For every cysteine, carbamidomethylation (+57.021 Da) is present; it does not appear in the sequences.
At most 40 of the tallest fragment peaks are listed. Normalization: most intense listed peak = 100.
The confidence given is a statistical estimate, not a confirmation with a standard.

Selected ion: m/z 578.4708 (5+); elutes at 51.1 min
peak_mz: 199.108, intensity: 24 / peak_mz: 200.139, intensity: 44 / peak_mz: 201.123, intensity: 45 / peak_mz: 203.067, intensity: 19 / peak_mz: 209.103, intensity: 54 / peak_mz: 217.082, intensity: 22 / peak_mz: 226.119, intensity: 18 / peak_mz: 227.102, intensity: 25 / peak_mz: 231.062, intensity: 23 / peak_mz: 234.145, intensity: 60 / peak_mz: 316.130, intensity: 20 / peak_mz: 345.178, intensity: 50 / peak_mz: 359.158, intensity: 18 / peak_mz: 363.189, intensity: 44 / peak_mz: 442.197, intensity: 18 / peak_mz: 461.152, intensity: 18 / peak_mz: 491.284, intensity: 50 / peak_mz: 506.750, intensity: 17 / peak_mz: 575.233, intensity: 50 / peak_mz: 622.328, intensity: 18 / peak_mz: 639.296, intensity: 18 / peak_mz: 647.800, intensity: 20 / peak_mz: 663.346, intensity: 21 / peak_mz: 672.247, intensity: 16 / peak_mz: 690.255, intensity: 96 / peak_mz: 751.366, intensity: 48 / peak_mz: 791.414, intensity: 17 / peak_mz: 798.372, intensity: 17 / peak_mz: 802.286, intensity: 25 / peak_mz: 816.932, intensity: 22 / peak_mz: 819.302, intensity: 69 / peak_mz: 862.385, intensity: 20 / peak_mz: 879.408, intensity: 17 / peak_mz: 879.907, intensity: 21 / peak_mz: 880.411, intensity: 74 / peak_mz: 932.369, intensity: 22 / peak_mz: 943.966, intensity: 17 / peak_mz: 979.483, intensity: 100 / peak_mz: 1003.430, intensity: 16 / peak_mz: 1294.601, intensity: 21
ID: KDDTDDEIAKYDGKWEVEEMKESK
Est. probability: 0.99
Close rivals: n/a
PTMs: none | Elemental formula: C123H190N30O48S | Monoisotopic mass: 2887.3069 Da | Matched intensity: 81% | Bond coverage: 14 of 23 | Protein: Calnexin (CANX, P27824) | Taxon: Homo sapiens | Measured neutral mass: 2887.318 Da | Residues whose order the peaks leave open: K1-D3, T4-D5, I8-A9, D12-E16, S23-K24
Assigned peaks: [(200.14, "int AK"), (203.07, "int DD-CO"), (217.08, "int DT"), (226.12, "b2-H2O"), (227.10, "b2-NH3"), (231.06, "int DD"), (234.15, "y2"), (316.13, "int WE"), (345.18, "y3-H2O"), (359.16, "b3"), (363.19, "y3"), (442.20, "b4-H2O"), (461.15, "int TDDE"), (491.28, "y4"), (575.23, "b5"), (622.33, "y5"), (639.30, "y10-NH3²⁺"), (647.80, "b11²⁺"), (672.25, "b6-H2O"), (690.26, "b6"), (751.37, "y6"), (802.29, "b7-NH3"), (819.30, "b7"), (862.39, "y7-H2O"), (879.41, "y14²⁺"), (879.91, "y14²⁺ 13C"), (880.41, "y7"), (979.48, "y8"), (1003.43, "b9"), (1294.60, "b11")]

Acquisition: Derived from Homo sapiens. Sample details: material: cultured colon cancer cells; method: Q Exactive LC-MS/MS. Protein cleavage by trypsin. The method of fragmentation was HCD.